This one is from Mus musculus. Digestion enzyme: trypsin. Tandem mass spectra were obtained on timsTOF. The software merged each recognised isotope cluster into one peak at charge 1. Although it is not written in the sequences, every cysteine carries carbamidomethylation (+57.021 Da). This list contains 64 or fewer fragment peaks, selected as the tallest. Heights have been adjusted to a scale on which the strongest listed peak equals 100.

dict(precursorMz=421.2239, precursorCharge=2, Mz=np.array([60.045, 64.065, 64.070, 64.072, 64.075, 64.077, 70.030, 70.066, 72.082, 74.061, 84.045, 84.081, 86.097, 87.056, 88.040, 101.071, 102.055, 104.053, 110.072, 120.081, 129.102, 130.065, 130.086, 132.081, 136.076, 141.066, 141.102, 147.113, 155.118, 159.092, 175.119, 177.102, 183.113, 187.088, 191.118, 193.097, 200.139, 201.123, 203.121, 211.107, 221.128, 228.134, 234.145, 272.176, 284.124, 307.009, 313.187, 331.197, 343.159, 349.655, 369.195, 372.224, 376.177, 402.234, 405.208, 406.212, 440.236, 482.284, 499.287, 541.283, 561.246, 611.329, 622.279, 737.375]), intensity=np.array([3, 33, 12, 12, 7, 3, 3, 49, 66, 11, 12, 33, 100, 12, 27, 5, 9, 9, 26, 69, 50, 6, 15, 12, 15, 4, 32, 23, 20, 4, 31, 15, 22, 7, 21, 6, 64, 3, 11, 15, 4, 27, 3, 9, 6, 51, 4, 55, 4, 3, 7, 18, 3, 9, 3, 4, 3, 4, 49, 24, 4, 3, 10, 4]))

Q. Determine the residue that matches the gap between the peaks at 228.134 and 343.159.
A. Spacing 115.025 -> aspartate (D), residue mass 115.027.

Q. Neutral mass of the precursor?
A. A neutral mass of 840.433 Da follows from (m/z − 1.00728) × 2.

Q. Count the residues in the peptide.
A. Peptide length = 8 residues.

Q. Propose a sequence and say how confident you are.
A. NLDPAPSK (firm, 99%)

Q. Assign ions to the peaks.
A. 147.113: y1, 234.145: y2, 331.197: y3, 402.234: y4, 499.287: y5, 228.134: b2, 343.159: b3, 129.102: y1-H2O, 130.086: y1-NH3, 313.187: y3-H2O, 211.107: b2-NH3, 87.056: a1, 200.139: a2, 284.124: DPA internal, 60.045: imm. S, 70.066: imm. P, 84.081: imm. K-NH3, 86.097: imm. L/I, 88.040: imm. D

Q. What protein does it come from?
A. Solute carrier family 37 (glucose-6-phosphate transporter), member 4 (Slc37a4, A0A1L1SUI3), residues 198 to 205 (not unique: other genes encoding it, 1).

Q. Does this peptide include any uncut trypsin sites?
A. There are none.

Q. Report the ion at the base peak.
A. The ion imm. L/I accounts for m/z 86.097: the immonium ion of leucine or isoleucine.